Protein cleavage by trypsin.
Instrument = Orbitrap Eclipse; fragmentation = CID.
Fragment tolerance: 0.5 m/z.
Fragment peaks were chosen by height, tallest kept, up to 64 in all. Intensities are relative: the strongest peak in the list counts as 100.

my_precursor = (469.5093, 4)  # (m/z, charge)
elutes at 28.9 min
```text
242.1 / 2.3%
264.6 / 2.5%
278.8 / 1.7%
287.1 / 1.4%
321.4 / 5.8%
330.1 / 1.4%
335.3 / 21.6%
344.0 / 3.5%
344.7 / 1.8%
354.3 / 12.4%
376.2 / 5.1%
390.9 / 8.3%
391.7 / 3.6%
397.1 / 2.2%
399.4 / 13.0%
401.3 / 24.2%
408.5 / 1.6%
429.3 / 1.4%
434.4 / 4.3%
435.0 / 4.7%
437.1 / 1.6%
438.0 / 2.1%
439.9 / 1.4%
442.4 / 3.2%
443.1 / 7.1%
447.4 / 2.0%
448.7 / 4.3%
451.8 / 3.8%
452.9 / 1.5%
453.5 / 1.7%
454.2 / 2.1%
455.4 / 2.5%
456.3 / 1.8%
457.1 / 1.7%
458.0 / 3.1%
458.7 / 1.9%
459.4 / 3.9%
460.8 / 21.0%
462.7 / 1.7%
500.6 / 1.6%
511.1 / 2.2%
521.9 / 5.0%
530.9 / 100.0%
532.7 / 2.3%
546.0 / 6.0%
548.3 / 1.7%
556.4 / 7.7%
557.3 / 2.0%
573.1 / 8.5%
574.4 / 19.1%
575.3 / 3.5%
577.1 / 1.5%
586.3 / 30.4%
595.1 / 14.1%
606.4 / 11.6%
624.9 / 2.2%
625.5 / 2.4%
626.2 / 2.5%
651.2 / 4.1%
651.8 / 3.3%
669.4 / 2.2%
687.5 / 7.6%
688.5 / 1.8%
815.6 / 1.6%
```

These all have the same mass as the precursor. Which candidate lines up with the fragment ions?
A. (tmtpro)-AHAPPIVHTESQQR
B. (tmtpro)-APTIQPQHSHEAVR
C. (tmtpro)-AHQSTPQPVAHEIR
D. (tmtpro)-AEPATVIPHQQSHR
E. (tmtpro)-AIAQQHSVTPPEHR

B fits best. Tally of matched b and y ions: 4 for A, 15 for B, 7 for C, 8 for D and 7 for E.

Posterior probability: 0.98
Explained peaks:
530.9,y9 2+
354.3,y9 3+
595.1,y10 2+
376.2,b1
574.4,b3
687.5,b4
556.4,b3-H2O
557.3,b3-H2O isotope
575.3,b3 isotope
688.5,b4 isotope